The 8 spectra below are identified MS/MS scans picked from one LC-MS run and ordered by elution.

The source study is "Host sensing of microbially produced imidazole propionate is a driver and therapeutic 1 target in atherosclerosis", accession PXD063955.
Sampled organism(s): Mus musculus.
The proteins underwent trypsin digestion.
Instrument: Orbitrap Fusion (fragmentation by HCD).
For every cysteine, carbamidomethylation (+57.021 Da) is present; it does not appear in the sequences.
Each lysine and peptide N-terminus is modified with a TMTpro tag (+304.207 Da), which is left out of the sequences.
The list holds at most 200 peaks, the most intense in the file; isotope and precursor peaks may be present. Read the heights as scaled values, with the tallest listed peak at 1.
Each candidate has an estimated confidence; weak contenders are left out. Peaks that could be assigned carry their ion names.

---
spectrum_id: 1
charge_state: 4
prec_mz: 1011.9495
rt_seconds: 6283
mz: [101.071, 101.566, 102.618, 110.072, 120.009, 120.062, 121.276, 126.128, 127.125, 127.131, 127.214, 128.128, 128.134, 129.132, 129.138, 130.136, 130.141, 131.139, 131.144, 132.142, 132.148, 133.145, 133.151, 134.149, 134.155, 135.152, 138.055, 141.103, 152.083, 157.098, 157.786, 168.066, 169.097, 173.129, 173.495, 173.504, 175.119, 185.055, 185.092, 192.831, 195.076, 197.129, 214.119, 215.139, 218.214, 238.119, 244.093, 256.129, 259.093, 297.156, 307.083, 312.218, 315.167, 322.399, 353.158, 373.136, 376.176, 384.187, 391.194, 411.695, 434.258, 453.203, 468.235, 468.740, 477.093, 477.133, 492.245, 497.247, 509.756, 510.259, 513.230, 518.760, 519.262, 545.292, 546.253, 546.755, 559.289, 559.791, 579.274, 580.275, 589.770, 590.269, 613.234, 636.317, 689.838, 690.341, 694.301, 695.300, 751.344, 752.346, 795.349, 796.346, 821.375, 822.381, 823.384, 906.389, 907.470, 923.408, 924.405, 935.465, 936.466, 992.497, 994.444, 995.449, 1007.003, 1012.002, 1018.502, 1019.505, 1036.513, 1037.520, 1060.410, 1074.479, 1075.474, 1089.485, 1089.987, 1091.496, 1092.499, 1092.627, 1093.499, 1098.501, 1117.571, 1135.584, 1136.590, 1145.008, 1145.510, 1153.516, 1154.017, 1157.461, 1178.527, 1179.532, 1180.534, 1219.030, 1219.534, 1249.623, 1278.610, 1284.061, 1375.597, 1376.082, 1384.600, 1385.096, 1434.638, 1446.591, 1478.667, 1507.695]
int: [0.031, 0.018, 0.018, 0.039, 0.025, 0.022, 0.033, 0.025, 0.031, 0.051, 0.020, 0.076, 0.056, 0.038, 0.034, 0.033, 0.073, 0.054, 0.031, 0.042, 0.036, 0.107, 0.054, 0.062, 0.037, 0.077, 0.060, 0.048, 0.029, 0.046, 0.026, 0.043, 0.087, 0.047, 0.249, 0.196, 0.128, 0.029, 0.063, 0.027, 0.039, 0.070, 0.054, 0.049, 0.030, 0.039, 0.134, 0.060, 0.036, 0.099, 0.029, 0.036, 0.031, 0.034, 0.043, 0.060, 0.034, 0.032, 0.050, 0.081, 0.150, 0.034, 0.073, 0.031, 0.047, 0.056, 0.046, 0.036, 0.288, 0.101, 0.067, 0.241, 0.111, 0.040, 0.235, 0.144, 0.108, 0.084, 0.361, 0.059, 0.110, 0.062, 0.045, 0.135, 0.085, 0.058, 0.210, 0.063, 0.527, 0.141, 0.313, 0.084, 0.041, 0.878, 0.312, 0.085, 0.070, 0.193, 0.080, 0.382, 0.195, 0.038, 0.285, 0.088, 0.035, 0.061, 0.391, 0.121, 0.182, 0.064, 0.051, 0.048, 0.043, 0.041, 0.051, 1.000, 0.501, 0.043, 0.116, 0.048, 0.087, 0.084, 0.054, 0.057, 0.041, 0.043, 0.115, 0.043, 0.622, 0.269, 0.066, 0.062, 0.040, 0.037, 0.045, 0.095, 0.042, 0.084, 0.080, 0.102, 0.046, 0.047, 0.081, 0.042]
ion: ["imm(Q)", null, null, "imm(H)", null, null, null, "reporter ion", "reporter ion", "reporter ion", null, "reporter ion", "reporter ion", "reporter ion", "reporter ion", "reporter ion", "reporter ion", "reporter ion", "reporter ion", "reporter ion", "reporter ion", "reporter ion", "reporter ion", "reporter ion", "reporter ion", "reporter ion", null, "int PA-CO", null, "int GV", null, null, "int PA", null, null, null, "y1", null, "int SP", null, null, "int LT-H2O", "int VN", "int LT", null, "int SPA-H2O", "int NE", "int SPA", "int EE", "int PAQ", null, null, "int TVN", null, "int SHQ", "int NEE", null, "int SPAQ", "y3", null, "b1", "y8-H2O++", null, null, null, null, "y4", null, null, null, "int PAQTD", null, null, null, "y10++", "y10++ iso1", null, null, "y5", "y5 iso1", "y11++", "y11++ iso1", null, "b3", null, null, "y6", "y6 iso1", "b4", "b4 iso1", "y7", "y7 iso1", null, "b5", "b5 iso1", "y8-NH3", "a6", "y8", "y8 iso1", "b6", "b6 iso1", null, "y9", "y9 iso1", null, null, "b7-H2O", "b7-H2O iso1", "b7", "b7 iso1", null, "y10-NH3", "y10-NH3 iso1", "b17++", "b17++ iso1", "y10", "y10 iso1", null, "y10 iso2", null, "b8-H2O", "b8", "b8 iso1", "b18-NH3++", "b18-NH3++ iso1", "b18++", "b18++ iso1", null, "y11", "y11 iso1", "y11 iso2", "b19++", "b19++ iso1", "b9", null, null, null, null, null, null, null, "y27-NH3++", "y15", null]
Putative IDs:
* ESDDALTVNEETSEESHQMEGSGVSPAQTDSTSER isolated at M+1 | 0.90
Formula: C154[13C]7H256N44[15N]2O73S | Source protein: Serine/threonine-protein phosphatase 4 regulatory subunit 2 (Ppp4r2, Q0VGB7) | Position in protein: 330-364 | Neutral mass: 4043.769 Da (M+1 peak)

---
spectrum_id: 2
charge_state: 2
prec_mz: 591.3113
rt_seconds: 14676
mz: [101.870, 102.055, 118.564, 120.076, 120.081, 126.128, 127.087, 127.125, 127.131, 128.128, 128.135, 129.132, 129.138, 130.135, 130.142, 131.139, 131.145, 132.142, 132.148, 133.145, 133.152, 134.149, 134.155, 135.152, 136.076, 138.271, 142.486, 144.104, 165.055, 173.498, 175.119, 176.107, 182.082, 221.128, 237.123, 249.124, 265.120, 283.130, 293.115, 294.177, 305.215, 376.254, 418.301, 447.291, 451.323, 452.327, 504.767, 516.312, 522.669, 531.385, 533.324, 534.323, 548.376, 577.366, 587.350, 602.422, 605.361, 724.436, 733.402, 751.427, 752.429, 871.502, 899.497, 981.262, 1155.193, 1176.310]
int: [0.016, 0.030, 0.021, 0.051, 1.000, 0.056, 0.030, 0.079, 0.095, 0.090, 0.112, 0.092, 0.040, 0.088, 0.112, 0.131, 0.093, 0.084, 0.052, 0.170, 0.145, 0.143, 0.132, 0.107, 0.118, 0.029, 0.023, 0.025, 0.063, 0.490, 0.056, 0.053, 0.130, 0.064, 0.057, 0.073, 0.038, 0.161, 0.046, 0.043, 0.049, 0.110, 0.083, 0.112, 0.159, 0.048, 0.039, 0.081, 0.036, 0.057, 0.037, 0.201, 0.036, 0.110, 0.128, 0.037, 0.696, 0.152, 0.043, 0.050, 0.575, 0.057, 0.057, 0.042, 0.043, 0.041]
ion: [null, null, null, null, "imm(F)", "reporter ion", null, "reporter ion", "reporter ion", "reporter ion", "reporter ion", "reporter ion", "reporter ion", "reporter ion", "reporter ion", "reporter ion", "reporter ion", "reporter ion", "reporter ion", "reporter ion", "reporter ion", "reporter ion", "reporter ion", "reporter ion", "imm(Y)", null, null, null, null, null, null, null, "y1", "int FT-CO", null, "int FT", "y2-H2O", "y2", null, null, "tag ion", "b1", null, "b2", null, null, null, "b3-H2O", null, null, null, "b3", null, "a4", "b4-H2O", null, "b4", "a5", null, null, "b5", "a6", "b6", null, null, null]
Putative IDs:
* AASAFFTY | 0.99
Formula: C51[13C]7H81N9[15N]2O15 | Error: -0.7 ppm | Source protein: Cytosolic acyl coenzyme A thioester hydrolase (Acot7, Q91V12) | Position in protein: 326-333 | Neutral mass: 1180.608 Da

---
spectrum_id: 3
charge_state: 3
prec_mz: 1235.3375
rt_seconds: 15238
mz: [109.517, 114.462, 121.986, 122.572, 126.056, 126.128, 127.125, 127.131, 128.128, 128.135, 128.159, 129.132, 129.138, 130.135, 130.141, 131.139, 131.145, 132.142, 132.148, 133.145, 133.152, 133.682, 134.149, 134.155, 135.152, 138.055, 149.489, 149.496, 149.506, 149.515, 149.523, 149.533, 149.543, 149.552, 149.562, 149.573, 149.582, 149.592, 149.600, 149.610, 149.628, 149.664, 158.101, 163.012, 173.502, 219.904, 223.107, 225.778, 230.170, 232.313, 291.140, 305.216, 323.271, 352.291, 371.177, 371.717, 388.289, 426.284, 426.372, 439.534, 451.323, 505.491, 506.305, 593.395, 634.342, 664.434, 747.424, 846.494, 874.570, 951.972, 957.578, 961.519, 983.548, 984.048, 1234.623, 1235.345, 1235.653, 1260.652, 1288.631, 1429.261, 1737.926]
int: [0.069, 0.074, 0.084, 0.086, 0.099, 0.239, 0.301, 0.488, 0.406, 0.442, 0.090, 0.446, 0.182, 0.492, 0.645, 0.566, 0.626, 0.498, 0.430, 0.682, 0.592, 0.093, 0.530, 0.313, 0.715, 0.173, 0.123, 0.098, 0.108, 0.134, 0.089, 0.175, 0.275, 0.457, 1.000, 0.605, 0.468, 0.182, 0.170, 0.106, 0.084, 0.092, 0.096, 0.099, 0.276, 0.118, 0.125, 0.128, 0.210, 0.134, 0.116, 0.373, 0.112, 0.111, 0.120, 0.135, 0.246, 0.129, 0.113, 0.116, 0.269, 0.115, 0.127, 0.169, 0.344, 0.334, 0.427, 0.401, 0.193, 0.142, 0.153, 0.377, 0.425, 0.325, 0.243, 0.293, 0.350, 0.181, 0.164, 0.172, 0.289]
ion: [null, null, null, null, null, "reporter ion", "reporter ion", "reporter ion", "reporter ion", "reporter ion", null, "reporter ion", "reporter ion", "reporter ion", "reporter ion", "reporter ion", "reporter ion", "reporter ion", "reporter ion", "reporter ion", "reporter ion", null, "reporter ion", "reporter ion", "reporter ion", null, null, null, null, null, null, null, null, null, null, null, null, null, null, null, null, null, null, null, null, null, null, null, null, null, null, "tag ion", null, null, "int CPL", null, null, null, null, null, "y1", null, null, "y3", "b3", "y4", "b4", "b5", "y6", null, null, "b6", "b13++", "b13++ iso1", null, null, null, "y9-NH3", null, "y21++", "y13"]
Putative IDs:
* AEEIVN[+0.9840]GMIEAAKPVYTQDCPLAAAK isolated at M+1 | 0.90
Formula: C145[13C]21H271N33[15N]6O50S2 | Source protein: Alanine--tRNA ligase, cytoplasmic (Aars1, Q8BGQ7) | Position in protein: 652-677 | Neutral mass: 3702.991 Da (M+1 peak)

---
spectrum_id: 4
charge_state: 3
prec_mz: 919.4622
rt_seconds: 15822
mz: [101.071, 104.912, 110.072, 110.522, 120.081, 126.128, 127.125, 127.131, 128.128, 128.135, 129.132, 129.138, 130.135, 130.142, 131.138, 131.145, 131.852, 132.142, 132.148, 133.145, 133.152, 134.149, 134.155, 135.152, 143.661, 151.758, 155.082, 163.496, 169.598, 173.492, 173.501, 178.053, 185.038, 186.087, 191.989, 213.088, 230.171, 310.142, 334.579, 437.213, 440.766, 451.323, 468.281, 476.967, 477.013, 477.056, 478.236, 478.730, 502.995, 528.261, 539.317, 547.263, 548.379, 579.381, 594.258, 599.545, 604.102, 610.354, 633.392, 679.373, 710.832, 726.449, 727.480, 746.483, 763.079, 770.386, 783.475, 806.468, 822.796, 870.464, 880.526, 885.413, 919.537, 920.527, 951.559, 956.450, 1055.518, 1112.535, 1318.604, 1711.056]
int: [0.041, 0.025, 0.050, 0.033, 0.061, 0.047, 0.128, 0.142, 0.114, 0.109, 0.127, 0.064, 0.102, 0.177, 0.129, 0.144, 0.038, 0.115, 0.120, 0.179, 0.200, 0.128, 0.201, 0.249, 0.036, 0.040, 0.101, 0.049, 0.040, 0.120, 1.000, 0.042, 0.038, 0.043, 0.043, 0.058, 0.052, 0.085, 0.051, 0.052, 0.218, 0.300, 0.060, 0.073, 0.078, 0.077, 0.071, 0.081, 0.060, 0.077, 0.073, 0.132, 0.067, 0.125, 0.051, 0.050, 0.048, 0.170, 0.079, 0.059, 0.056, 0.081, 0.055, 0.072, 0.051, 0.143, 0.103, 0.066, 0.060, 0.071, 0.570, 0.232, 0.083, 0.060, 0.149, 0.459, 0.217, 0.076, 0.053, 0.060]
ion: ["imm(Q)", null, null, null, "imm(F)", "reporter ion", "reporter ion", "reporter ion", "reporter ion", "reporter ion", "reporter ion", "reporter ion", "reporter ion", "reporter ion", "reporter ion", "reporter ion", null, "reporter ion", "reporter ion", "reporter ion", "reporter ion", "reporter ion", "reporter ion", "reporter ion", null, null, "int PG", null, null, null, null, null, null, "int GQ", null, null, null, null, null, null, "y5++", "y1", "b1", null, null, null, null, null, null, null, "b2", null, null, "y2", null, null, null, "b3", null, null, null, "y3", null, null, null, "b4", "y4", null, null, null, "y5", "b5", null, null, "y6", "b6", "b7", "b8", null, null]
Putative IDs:
* YAACN[+0.9840]AVGQMATDFAPGFQK | 0.99
Formula: C110[13C]14H188N26[15N]4O36S2 | Error: +1.9 ppm | Source protein: Importin-5 (Ipo5, Q8BKC5) | Position in protein: 417-436 | Neutral mass: 2755.365 Da

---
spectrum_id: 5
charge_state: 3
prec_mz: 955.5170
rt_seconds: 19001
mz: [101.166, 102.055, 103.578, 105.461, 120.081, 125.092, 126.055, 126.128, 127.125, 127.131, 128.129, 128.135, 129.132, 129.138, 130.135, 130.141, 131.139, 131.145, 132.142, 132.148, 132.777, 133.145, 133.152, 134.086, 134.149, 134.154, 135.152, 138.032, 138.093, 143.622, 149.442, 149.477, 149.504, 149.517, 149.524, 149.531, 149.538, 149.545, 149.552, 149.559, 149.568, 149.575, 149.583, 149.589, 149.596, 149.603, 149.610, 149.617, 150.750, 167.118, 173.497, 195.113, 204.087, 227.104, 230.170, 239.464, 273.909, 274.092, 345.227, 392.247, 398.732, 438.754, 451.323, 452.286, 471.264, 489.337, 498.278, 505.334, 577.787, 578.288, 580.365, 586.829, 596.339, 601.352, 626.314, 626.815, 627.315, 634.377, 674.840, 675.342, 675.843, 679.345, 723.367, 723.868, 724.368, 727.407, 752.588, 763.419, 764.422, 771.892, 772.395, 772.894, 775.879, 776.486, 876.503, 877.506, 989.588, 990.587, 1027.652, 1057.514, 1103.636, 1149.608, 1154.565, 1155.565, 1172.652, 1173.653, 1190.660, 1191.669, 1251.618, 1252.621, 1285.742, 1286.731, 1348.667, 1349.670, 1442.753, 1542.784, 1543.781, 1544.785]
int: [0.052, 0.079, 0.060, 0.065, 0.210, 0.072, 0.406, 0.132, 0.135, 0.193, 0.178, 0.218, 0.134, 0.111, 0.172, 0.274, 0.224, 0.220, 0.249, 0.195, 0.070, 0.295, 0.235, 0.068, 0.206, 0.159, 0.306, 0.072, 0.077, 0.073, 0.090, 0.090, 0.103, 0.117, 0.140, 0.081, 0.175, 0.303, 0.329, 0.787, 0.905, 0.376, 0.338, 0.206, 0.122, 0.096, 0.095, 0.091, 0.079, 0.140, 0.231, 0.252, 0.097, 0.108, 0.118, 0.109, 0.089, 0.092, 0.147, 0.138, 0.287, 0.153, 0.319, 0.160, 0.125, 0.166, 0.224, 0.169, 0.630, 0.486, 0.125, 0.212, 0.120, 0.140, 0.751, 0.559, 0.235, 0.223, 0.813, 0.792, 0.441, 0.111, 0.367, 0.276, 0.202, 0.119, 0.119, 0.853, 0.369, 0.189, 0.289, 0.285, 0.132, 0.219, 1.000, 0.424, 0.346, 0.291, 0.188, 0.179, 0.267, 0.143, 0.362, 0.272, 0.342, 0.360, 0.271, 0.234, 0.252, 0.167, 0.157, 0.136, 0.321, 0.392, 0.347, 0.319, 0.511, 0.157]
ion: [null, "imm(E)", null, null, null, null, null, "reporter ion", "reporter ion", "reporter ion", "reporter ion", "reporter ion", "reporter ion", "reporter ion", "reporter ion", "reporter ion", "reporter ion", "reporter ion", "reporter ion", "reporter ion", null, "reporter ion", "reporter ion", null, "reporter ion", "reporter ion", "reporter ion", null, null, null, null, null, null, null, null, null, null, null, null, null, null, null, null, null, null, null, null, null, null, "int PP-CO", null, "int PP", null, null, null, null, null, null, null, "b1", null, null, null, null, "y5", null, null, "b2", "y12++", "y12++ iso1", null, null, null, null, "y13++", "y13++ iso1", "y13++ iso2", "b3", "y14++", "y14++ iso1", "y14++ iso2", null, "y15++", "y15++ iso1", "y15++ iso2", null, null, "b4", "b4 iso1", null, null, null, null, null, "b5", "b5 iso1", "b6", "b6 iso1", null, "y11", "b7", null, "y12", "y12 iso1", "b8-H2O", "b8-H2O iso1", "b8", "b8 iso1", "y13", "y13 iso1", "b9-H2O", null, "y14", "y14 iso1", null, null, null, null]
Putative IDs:
* SLEEILNSIP[+15.9949]PPPPPAMASEAGAPR isolated at M+3 | 0.85
* SLEEILNSIPP[+15.9949]PPPPAMASEAGAPR isolated at M+3 | 0.05
The doubt is over which residue is modified.
Formula: C120[13C]7H206N30[15N]2O40S | Source protein: Structural maintenance of chromosomes protein 4 (Smc4, Q8CG47) | Position in protein: 55-79 | Neutral mass: 2863.529 Da (M+3 peak)

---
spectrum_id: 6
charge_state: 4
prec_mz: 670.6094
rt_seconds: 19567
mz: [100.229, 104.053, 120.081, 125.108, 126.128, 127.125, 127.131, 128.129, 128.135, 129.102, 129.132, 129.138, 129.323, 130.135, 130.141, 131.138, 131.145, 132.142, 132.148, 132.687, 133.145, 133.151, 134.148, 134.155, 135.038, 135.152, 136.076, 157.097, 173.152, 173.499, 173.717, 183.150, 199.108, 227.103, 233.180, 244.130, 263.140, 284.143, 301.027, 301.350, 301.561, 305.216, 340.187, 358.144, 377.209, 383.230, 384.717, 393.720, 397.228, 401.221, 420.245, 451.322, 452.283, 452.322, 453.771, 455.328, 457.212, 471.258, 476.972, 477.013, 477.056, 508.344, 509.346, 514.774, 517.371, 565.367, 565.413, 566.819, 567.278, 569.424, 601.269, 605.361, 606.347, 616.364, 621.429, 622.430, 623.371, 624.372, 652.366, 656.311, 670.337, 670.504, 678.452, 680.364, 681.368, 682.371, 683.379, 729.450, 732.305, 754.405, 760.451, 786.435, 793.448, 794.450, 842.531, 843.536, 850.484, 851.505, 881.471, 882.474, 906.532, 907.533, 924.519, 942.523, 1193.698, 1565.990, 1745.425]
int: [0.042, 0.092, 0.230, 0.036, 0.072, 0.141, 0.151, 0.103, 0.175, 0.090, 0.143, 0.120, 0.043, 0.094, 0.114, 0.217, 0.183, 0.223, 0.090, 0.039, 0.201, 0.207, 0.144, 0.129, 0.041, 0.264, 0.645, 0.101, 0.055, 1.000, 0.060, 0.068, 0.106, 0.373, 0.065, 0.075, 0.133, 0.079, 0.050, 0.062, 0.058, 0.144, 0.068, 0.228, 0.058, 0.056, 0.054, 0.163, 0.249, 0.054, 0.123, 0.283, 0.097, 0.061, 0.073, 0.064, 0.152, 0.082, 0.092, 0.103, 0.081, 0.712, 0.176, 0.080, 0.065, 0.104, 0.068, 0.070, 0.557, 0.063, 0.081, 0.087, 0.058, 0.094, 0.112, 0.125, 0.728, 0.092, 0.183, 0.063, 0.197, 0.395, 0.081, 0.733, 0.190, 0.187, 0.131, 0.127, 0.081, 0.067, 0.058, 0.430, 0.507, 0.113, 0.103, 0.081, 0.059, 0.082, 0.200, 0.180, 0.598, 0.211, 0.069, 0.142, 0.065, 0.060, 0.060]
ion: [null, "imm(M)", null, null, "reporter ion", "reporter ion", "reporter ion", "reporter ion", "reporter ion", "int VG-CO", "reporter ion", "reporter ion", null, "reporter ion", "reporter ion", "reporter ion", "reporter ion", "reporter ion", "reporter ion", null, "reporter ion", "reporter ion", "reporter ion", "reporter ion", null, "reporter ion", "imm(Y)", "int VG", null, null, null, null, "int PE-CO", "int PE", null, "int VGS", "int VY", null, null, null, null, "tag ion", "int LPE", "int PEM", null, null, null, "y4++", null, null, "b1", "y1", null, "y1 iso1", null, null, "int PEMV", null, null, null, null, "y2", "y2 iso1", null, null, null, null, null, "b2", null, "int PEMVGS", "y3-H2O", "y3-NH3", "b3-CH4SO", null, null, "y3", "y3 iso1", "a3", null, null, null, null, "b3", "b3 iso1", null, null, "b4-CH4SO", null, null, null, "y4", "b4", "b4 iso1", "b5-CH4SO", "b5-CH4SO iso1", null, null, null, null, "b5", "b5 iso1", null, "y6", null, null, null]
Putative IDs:
* DM[+15.9949]IILPEMVGSMVGVYN[+0.9840]GK isolated at M+1 | 0.90
Formula: C106[13C]14H198N22[15N]4O35S3 | Source protein: Small ribosomal subunit protein uS19 (Rps15, P62843) | Position in protein: 82-100 | Neutral mass: 2678.408 Da (M+1 peak)

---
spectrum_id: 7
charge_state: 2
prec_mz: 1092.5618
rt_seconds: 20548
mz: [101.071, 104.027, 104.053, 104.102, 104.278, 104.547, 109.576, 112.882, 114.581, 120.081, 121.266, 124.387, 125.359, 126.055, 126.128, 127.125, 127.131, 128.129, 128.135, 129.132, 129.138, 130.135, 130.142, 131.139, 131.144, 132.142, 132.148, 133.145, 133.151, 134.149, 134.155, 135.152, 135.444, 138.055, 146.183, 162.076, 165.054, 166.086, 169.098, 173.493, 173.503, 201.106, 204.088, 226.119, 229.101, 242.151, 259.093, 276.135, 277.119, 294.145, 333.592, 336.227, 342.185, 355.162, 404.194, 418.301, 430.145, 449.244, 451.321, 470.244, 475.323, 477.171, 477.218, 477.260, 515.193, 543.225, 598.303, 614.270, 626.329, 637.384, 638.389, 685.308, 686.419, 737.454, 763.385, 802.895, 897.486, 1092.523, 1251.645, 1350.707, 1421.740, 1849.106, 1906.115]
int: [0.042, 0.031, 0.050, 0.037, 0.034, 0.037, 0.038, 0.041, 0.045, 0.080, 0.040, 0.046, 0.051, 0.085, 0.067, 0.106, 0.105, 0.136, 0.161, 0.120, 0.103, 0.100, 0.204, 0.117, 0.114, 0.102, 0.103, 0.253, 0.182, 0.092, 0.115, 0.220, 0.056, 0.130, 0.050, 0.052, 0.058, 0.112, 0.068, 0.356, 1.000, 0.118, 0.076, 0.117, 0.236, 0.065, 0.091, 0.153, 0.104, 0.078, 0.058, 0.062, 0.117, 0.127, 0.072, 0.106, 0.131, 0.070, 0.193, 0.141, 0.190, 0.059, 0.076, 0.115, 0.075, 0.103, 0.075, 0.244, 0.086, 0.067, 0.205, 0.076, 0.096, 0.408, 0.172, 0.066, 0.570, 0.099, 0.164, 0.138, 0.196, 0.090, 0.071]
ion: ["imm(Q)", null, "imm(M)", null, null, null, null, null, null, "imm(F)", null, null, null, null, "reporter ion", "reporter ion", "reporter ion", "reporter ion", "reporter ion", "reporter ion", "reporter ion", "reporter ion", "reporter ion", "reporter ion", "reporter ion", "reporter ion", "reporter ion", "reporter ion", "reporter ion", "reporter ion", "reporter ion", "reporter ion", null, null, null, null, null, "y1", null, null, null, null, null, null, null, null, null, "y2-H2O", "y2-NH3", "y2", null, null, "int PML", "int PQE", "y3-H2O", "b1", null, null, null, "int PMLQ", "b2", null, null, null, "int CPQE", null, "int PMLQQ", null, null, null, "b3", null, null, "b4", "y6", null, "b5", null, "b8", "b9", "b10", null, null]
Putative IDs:
* LGYVCPQEVAPMLQQF | 0.99
Formula: C93[13C]7H155N21[15N]2O27S2 | Error: +0.5 ppm | Neutral mass: 2183.109 Da

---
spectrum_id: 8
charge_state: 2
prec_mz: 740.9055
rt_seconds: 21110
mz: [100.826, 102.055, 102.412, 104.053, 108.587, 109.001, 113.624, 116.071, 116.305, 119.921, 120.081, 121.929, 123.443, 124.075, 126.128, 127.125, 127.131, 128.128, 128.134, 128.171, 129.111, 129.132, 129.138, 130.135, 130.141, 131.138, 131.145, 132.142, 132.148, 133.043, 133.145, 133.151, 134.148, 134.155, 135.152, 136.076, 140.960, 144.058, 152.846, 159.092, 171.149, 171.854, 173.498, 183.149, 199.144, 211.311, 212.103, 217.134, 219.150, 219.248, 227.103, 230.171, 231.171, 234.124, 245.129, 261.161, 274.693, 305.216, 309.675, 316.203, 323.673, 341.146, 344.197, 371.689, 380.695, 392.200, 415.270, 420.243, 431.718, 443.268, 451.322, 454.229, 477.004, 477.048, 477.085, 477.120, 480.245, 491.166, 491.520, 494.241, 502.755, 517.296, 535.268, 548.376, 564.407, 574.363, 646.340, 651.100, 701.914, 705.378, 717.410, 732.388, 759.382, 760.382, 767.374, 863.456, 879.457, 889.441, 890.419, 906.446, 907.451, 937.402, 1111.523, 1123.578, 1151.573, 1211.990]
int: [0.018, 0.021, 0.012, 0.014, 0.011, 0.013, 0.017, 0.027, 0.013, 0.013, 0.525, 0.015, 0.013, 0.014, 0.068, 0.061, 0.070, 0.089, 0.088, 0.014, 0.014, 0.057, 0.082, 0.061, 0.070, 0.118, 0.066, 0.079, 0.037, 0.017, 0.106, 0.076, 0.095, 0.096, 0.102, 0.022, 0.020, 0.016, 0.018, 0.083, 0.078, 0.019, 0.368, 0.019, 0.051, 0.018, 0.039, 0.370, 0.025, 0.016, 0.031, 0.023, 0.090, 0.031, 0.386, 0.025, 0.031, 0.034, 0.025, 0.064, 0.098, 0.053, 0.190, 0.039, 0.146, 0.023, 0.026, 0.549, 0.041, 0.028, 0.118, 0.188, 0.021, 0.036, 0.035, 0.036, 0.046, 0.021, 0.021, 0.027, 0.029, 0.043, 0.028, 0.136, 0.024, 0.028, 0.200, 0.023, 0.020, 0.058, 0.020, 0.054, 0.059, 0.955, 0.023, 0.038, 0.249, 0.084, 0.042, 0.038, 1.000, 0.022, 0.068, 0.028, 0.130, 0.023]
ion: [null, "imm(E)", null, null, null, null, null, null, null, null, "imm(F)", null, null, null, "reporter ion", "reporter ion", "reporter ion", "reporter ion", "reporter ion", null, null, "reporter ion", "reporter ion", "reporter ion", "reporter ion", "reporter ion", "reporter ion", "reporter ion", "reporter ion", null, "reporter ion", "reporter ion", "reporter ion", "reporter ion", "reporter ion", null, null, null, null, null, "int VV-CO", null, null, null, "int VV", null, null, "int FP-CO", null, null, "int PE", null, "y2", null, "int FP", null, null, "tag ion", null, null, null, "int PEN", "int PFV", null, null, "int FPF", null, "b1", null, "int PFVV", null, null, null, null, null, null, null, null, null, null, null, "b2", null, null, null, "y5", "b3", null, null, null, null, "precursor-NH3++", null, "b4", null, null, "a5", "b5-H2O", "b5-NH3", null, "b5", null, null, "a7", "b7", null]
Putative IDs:
* DPENFPFVVL | 0.99
Formula: C65[13C]7H106N12[15N]2O19 | Error: +2.0 ppm | Source protein: Ras-related protein Rab-7a (Rab7a, P51150) | Position in protein: 114-123 | Neutral mass: 1479.796 Da